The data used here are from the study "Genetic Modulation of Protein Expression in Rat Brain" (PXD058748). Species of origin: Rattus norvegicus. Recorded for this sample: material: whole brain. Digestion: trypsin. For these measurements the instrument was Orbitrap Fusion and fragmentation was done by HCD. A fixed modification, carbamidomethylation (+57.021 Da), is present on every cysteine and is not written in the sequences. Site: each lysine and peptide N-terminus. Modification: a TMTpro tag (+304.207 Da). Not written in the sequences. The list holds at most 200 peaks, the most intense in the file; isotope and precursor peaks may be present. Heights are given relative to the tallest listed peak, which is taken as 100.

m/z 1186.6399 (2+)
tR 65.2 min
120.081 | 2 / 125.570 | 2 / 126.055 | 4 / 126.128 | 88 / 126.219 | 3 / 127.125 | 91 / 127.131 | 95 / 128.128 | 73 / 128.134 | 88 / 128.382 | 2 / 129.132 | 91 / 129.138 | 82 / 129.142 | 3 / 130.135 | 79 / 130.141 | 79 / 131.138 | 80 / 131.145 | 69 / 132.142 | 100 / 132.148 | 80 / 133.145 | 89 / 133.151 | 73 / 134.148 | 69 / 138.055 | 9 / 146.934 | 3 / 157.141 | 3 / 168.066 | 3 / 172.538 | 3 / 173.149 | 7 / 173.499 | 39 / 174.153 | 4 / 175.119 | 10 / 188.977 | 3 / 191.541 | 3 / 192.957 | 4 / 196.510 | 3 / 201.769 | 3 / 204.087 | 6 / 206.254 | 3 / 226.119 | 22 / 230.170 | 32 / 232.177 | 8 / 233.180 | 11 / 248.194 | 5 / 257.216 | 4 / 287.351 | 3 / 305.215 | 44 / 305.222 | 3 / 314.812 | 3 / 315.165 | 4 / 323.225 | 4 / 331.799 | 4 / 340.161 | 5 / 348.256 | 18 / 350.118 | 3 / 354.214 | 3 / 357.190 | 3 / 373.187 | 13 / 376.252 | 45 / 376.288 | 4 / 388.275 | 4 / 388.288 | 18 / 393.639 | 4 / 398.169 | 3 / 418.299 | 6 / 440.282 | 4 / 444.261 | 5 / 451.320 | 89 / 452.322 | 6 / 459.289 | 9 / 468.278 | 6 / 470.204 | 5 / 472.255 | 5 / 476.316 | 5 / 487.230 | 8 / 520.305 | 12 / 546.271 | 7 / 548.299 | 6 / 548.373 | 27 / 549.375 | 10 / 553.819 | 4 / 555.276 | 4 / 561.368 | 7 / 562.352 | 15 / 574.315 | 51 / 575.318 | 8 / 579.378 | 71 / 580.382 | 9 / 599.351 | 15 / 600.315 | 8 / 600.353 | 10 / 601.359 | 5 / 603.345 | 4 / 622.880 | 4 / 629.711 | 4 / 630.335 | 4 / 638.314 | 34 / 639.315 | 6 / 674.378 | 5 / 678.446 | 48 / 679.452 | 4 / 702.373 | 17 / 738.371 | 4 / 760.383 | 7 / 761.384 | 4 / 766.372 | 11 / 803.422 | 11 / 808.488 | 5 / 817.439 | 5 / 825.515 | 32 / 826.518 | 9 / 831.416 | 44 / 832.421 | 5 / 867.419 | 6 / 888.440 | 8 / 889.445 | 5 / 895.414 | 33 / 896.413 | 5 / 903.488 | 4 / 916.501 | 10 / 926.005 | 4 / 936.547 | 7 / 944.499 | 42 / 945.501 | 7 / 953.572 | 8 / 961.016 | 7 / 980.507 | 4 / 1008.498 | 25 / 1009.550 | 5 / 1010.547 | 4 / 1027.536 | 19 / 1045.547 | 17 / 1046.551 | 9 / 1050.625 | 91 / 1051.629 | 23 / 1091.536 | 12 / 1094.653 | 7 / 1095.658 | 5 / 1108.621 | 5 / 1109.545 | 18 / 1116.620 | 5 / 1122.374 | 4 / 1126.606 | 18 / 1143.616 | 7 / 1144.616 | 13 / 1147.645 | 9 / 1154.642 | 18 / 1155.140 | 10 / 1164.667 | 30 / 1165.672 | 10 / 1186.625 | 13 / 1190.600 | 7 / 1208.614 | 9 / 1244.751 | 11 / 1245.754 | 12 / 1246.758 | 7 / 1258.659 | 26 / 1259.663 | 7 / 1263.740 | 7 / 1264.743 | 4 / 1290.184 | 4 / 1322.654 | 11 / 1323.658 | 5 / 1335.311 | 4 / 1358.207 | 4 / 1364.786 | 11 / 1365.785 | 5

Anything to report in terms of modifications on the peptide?
Yep: oxidation on M2.

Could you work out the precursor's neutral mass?
It comes to 2371.265 Da, via (m/z − 1.00728) × 2.

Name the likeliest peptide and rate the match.
AM[+15.9949]DQEITVNPQFVQK
Certainty: firm, 99%
Also possible: none found

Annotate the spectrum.
y1 (451.32) | y2 (579.38) | y3 (678.45) | y4 (825.52) | y5 (953.57) | y6 (1050.63) | y7 (1164.67) | y8 (1263.74) | y9 (1364.79) | b1 (376.25) | b3 (638.31) | b4 (766.37) | b5 (895.41) | b6 (1008.50) | b7 (1109.55) | b8 (1208.61) | b9 (1322.65) | y2-18 (561.37) | y2-17 (562.35) | y4-17 (808.49) | y5-17 (936.55) | y7-17 (1147.65) | y9-17^2+ (674.38) | y13-18^2+ (916.50) | b2-64 (459.29) | b3-64 (574.32) | b4-64 (702.37) | b5-64 (831.42) | b6-64 (944.50) | b7-64 (1045.55) | b7-18 (1091.54) | b8-64 (1144.62) | b8-18 (1190.60) | b9-64 (1258.66) | a1 (348.26) | a5 (867.42) | a6 (980.51) | prec-64^2+ (1154.64) | internal PQ (226.12) | internal TVN (315.17) | internal NPQ (340.16) | internal PQF (373.19) | internal PQFV (472.26) | internal NPQF (487.23) | internal PQFVQ (600.32) | F immonium (120.08) | whole tag (305.22) | tag reporter (126.13) | tag reporter (127.13) | tag reporter (127.13) | tag reporter (128.13) | tag reporter (128.13) | tag reporter (129.13) | tag reporter (129.14) | tag reporter (129.14) | tag reporter (130.14) | tag reporter (130.14) | tag reporter (131.14) | tag reporter (131.15) | tag reporter (132.14) | tag reporter (132.15) | tag reporter (133.15) | tag reporter (133.15) | tag reporter (134.15) | y1 iso1 (452.32) | b3-64 iso1 (575.32) | y2 iso1 (580.38) | b3 iso1 (639.32) | y3 iso1 (679.45) | y4 iso1 (826.52) | b5-64 iso1 (832.42) | b5 iso1 (896.41) | b6-64 iso1 (945.50) | b7-64 iso1 (1046.55) | y6 iso1 (1051.63) | prec-64^2+ iso1 (1155.14) | y7 iso1 (1165.67) | b9-64 iso1 (1259.66) | y8 iso1 (1264.74) | b9 iso1 (1323.66) | y9 iso1 (1365.79)